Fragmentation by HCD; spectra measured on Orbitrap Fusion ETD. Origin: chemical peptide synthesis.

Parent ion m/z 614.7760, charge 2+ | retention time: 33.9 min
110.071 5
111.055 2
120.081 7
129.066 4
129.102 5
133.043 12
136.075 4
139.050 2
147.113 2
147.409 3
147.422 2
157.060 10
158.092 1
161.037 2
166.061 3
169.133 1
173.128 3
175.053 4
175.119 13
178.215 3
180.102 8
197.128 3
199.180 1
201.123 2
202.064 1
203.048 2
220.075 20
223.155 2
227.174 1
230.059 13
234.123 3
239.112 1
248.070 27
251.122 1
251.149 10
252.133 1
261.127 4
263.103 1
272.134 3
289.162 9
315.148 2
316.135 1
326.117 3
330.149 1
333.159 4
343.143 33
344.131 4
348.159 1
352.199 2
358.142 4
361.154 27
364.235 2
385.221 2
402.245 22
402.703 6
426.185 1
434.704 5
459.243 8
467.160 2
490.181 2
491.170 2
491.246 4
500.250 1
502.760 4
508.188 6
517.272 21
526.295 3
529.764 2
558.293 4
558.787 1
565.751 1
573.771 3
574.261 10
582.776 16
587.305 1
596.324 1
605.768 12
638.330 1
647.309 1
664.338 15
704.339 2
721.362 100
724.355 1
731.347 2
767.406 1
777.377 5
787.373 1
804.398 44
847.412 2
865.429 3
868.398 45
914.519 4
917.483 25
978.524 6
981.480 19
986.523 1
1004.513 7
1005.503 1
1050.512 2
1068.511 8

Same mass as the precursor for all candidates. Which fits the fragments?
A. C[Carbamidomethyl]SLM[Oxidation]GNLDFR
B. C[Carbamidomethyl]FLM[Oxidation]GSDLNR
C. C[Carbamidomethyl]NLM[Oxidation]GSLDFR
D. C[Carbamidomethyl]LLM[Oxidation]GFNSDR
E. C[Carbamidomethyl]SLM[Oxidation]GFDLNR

C[Carbamidomethyl]SLM[Oxidation]GFDLNR, choice E. Count the b and y ions that match: 11 for A, 5 for B, 2 for C, 3 for D and 14 for E.

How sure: very high, 99%
Marked peaks: 721.362 y6 | 868.398 y7 | 804.398 y7-CH4SO | 343.143 b3-H2O | 248.070 b2 | 361.154 b3 | 917.483 y8-CH4SO | 402.245 y3 | 517.272 y4 | 220.075 a2 | 981.480 y8 | 582.776 precursor-CH4SO^2 | 664.338 y5 | 230.059 b2-H2O | 175.119 y1 | 133.043 a1 | 605.768 precursor-H2O^2 | 289.162 y2 | 1068.511 y9 | 459.243 y8-CH4SO^2 | 120.081 immonium F | 1004.513 y9-CH4SO | 402.703 y7-CH4SO^2 | 508.188 b4 | 434.704 y7^2 | 491.246 y8^2 | 261.127 LM[Oxidation] internal | 333.159 a3 | 272.134 y2-NH3 | 173.128 SL-CO internal | 385.221 y3-NH3 | 704.339 y6-NH3 | 201.123 SL internal | 490.181 b4-H2O | 1050.512 y9-H2O | 467.160 M[Oxidation]GFD internal | 1005.503 y9-CH4SO iso1 | 500.250 y4-NH3 | 158.092 y1-NH3 | 426.185 y7-NH3^2 | 647.309 y5-NH3 | 330.149 SLM[Oxidation]-H2O internal | 348.159 SLM[Oxidation] internal | 263.103 FD internal